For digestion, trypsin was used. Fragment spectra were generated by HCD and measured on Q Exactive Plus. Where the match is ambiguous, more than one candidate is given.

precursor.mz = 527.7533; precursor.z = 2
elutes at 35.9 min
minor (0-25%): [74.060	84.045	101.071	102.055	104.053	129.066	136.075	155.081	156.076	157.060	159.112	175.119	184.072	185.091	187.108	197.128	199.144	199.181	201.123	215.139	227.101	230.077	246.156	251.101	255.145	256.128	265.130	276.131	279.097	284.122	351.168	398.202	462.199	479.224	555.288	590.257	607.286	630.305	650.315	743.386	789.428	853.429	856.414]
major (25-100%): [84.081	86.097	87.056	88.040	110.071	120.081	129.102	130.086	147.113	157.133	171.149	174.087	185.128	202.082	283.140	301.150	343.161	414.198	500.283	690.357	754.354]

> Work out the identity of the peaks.
y1 +K 147.113; y3 +GM[Oxidation] 351.168; y4 +Q 479.224; y5 +Q 607.286; y6 +F 754.354; y7 +V 853.429; b2 +NS 202.082; b3 +V 301.150; y1-H2O 129.102; y1-NH3 130.086; y4-NH3 462.199; y5-NH3 590.257; y6-CH4SO 690.357; y7-CH4SO 789.428; b2-H2O 184.072; b3-H2O 283.140; b3-NH3 284.122; a1 87.056; a2 174.087; Imm-Q-NH3 84.045; Imm-K-NH3 84.081; Imm-Q 101.071; Imm-M 104.053; Imm-F 120.081

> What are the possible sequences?
NSVFQQGM[Oxidation]K
Confidence: 0.99
Other candidates: nothing close

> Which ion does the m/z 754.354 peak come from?
What appears at m/z 754.354 is y6, namely the last 6 residues (FQQGMK), charge 1+.

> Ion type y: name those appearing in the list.
y1, y3, y4, y5, y6 and y7.

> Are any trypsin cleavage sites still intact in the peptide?
The peptide contains none.